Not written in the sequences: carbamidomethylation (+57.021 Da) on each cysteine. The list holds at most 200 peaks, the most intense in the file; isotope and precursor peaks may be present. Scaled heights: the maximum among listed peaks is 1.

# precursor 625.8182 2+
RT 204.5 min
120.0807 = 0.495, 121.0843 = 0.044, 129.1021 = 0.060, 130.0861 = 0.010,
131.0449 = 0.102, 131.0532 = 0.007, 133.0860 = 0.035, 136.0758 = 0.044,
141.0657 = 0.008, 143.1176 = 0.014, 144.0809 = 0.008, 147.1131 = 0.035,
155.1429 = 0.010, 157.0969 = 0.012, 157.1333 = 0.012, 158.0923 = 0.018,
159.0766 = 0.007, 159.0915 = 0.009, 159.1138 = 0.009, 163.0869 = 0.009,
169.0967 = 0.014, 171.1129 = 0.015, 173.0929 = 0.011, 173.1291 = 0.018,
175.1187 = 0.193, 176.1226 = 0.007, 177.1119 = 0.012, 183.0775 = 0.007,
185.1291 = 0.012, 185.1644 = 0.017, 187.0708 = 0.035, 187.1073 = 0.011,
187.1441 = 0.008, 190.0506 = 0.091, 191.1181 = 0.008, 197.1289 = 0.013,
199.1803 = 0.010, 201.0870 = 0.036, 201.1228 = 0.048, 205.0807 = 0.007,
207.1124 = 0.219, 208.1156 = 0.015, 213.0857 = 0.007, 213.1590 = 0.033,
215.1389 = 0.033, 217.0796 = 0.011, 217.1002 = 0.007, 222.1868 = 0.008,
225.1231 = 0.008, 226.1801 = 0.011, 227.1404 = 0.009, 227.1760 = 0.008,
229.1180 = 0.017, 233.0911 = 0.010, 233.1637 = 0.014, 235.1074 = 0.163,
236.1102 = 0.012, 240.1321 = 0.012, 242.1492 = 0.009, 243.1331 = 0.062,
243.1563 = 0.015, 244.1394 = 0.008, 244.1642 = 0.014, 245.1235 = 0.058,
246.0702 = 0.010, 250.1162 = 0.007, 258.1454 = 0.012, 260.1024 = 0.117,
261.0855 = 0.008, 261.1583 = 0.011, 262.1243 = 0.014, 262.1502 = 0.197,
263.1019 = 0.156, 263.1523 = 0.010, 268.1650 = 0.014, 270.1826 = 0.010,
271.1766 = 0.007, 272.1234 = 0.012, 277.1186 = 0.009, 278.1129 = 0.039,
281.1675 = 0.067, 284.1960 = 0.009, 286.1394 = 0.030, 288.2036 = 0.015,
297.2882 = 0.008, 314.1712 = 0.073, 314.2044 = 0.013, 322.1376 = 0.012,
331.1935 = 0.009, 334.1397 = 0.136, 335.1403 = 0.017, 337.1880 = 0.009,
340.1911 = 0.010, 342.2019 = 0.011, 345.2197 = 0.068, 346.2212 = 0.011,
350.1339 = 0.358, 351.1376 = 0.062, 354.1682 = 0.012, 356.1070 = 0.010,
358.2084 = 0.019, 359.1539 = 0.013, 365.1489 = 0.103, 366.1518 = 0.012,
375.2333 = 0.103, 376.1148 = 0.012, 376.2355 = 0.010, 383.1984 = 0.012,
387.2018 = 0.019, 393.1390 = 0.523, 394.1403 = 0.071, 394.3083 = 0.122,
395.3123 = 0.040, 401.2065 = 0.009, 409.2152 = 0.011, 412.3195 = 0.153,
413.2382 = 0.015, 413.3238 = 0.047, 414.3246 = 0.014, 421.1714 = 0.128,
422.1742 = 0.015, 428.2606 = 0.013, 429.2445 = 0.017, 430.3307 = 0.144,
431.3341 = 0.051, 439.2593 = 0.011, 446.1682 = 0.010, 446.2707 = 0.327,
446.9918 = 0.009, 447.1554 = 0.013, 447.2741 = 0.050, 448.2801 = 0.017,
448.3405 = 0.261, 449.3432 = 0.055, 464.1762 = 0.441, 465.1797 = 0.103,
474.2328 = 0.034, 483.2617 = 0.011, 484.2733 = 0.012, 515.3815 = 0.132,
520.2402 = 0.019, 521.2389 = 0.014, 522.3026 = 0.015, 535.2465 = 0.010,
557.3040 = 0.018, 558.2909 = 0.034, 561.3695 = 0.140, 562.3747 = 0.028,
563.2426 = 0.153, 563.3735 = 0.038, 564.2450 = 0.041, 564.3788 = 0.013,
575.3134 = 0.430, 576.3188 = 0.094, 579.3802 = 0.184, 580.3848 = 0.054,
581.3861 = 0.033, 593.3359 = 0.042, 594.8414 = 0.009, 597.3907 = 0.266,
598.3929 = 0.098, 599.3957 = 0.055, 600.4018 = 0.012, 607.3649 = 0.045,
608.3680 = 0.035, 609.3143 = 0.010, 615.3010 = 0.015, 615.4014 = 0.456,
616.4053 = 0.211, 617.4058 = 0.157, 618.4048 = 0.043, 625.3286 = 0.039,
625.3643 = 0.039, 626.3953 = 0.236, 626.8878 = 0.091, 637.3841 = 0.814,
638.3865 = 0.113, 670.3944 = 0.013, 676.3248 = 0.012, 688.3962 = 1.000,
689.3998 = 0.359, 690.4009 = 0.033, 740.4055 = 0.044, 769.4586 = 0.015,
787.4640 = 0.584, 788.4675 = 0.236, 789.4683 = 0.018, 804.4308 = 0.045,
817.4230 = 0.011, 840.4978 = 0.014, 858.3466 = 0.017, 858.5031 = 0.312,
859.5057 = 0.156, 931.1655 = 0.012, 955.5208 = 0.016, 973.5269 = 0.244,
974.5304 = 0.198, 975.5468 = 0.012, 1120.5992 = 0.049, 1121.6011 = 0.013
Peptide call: [+43.0058]-SFDAVLEALSR [0.99]
Calculated monoisotopic mass: 1249.6303 Da
Error: -6.7 ppm
Protein's organism: Homo sapiens
Observed mass: 1249.622 Da
Stretches of unproven order: none
Ions assigned: 688.3962 is y6, 787.4640 is y7, 393.1390 is b3, 120.0807 is immonium F, 464.1762 is b4, 575.3134 is y5, 689.3998 is y6 M+1, 446.2707 is y4, 858.5031 is y8, 973.5269 is y9, 788.4675 is y7 M+1, 974.5304 is y9 M+1, 262.1502 is y2, 175.1187 is y1, 235.1074 is int FD-CO, 263.1019 is int FD, 859.5057 is y8 M+1, 563.2426 is b5, 334.1397 is int FDA, 260.1024 is b2-H2O, 465.1797 is b4 M+1, 375.2333 is y3, 131.0449 is b1, 576.3188 is y5 M+1, 314.1712 is int LEA, 394.1403 is b3 M+1, 243.1331 is int LE, 245.1235 is y2-NH3, 447.2741 is y4 M+1, 1120.5992 is y10, 201.1228 is int LS, 121.0843 is immonium F M+1, 564.2450 is b5 M+1, 278.1129 is b2, 201.0870 is int EA, 187.0708 is int DA, 558.2909 is y5-NH3, 213.1590 is int VL, 690.4009 is y6 M+2, 215.1389 is int LE-CO, 286.1394 is int DAV, 358.2084 is y3-NH3, 173.1291 is int LS-CO, 789.4683 is y7 M+2, 557.3040 is y5-H2O, 158.0923 is y1-NH3, 429.2445 is y4-NH3, 335.1403 is int FDA M+1, 185.1644 is int VL-CO, 448.2801 is y4 M+2, 955.5208 is y9-H2O, 413.2382 is int AVLE, 171.1129 is int AV, 769.4586 is y7-H2O, 840.4978 is y8-H2O, 143.1176 is int AV-CO, 1121.6011 is y10 M+1, 428.2606 is y4-H2O, 676.3248 is b6, 236.1102 is int FD-CO M+1, 157.1333 is int AL-CO, 185.1291 is int AL, 342.2019 is int VLE, 173.0929 is int EA-CO, 446.1682 is b4-H2O, 376.2355 is y3 M+1, 263.1523 is y2 M+1, 535.2465 is a5, 284.1960 is int AVL, 244.1394 is y2-H2O, 225.1231 is int LE-H2O, 183.0775 is int EA-H2O, 250.1162 is a2, 176.1226 is y1 M+1, 159.0766 is int DA-CO

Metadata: The biological material was derived from Homo sapiens. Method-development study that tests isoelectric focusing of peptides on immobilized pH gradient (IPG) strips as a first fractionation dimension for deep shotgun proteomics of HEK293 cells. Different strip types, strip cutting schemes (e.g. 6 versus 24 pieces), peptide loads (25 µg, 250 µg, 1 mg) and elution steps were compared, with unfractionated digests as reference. Experimental condition: run type: fraction series; strain: HEK293; material: cells; dose: 250 µg peptide; fraction: 01. Protease: trypsin. For these spectra the fragmentation method was HCD.